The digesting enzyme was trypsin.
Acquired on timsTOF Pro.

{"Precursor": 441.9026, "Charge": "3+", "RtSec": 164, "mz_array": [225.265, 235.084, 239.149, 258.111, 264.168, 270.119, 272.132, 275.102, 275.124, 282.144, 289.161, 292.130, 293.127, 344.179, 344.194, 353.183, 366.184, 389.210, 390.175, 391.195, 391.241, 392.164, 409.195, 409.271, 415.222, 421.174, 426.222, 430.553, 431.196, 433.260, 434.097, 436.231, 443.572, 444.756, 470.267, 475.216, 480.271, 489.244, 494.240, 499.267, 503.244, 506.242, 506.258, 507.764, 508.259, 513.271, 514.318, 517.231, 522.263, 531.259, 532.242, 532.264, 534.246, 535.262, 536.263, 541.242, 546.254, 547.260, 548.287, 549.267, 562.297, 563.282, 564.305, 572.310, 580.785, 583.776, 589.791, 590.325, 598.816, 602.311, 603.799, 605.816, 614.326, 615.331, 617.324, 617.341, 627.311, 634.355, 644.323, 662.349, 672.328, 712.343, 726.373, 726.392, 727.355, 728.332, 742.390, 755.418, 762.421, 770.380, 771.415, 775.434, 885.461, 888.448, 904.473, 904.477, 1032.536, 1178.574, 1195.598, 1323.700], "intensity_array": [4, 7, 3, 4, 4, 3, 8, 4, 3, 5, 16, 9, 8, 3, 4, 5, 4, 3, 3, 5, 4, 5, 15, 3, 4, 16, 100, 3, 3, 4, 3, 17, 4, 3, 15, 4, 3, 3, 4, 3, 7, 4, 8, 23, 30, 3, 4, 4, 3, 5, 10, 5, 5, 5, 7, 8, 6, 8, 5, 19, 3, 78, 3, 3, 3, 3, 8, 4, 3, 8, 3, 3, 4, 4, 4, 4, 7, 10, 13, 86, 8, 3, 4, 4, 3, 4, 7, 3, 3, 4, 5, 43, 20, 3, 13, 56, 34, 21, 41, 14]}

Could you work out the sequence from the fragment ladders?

The neutral mass calculated from the precursor m/z 441.9026 and charge 3+ is 1322.686 Da.

y fragments, read from the C-terminus, starting with one water and one proton (19.018):
y2 289.161: +270.143 = a gap consistent with N + R
y3 426.222: +137.061 = H
y4 563.282: +137.060 = H
y6 775.434: +212.152 = a gap consistent with L/I + V
y7 904.473: +129.039 = E
y8 1032.536: +128.063 = Q
y9 1195.598: +163.062 = Y
The whole peptide (MH+) lies 128.10 above the last y ion, matching K

b ladder as read from the N-terminus, with a proton (1.007) as the base:
b ion 549.267: +548.260 = a gap (residues unknown)
b ion 662.349: +113.082 = L/I

Given the precursor mass, the b ion at 662.349 and the y ion at 563.282 break bonds that are 99.07 apart: V

From these steps alone: KYQELVHH[270.143 Da]. Each L may be isoleucine.

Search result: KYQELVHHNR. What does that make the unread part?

NR weighs 270.144, for the gap of 270.143.
Peptide mass: 1322.684 Da (calculated).

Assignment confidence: 0.99
Explained peaks: 289.16: y_2 +NR, 426.22: y_3 +H, 563.28: y_4 +H, 282.14: y_4++, 775.43: y_6 +LV, 904.47: y_7 +E, 1032.54: y_8 +Q, 1195.60: y_9 +Y, 549.27: b_4, 662.35: b_5 +L, 409.20: y_3-NH3, 546.25: y_4-NH3, 507.76: y_8-H2O++, 508.26: y_8-NH3++, 1178.57: y_9-NH3, 589.79: y_9-NH3++, 531.26: b_4-H2O, 532.24: b_4-NH3, 264.17: a_2, 634.36: a_5, 436.23: prec-NH3+++, 1323.70: prec, 258.11: int QE, 275.12: int HH, 292.13: int YQ, 421.17: int YQE